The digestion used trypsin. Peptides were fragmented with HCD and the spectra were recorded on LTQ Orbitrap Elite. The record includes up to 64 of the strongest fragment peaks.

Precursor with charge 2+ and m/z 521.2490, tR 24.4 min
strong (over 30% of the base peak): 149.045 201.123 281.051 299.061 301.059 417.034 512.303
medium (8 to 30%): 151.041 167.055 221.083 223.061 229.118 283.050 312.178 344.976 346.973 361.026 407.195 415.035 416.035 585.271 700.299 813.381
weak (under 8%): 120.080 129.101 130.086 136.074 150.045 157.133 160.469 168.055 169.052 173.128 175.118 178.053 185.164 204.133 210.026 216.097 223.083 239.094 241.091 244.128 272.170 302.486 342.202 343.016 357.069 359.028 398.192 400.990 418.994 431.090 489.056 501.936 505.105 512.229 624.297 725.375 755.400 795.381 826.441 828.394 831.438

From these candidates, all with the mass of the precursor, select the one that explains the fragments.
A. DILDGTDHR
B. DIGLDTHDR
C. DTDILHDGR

It is A, DILDGTDHR.

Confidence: fairly high, 95%
Fragment annotation:
y1: 175.118
y2: 312.178
y5: 585.271
y6: 700.299
y7: 813.381
y7^2: 407.195
b2: 229.118
b3: 342.202
y7-H2O: 795.381
y7-H2O^2: 398.192
a2: 201.123